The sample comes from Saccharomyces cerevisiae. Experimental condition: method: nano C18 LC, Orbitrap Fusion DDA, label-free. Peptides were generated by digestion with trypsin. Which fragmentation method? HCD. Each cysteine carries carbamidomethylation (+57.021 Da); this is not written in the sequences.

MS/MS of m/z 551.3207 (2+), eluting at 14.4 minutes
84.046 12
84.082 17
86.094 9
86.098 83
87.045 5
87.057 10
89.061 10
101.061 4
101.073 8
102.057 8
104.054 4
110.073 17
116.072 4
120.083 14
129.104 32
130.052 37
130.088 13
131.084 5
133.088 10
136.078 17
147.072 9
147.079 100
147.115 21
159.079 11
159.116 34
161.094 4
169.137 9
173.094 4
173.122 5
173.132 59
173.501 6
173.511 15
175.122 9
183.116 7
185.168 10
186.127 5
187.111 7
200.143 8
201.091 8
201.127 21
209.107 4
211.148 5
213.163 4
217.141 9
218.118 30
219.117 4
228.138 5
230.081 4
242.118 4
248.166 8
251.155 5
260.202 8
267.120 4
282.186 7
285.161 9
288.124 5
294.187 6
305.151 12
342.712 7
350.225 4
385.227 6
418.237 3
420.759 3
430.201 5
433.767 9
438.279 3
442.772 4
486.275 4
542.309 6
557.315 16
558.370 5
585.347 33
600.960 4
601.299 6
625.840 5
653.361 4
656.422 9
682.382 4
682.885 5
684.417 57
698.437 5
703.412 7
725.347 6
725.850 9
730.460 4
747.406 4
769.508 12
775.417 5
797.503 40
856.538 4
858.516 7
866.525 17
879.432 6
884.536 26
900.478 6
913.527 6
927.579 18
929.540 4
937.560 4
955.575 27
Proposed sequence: RIDTVVISAQ
How sure: 99%
Modifications: none; Formula: C47H84N14O16; Bonds covered: 7 of 9; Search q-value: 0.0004; Taxon: Saccharomyces cerevisiae; Termini: one end was not made by the enzyme; Order taken from the database: R1-D3
Marked peaks: 84.046 immonium Q-NH3; 86.098 immonium L/I; 101.073 immonium Q; 130.052 y1-NH3; 131.084 int SA-CO; 147.079 y1; 159.079 int SA; 173.132 int TV-CO; 183.116 int TV-H2O; 185.168 int VI-CO; 201.091 y2-NH3; 201.127 int TV; 213.163 int VI; 218.118 y2; 288.124 y3-NH3; 305.151 y3; 342.712 b6^2; 385.227 b3; 418.237 y4; 433.767 b8-H2O^2; 442.772 b8^2; 486.275 b4; 585.347 b5; 656.422 a6; 684.417 b6; 769.508 a7; 797.503 b7; 856.538 a8; 866.525 b8-H2O; 884.536 b8; 927.579 a9; 937.560 b9-H2O; 955.575 b9